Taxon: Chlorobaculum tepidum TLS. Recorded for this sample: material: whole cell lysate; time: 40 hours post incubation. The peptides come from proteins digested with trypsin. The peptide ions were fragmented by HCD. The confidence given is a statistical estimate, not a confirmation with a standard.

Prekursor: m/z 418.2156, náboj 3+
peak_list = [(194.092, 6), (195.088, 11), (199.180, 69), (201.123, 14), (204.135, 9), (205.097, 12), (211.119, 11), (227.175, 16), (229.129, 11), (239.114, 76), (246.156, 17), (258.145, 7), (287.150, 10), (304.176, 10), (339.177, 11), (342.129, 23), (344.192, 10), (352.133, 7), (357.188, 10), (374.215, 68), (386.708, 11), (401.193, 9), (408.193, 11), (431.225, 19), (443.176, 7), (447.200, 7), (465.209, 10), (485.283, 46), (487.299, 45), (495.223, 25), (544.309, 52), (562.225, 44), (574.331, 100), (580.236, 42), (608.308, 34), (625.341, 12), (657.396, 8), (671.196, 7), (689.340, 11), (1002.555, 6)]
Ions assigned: 201.123 [int SL], 211.119 [a2], 229.129 [y2-NH3], 239.114 [b2], 246.156 [y2], 342.129 [int PED], 357.188 [y3-NH3], 374.215 [y3], 443.176 [int TPED], 447.200 [b4-H2O], 465.209 [b4], 487.299 [y4], 562.225 [b5-H2O], 574.331 [y5], 580.236 [b5]
Top hit: HTPEDVSLQAR (0.99)
Mods: none; Monoisotopic mass: 1251.6208 Da; Precursor mass error: +3.4 ppm; Explained intensity: 53%; Protein's organism: Chlorobaculum tepidum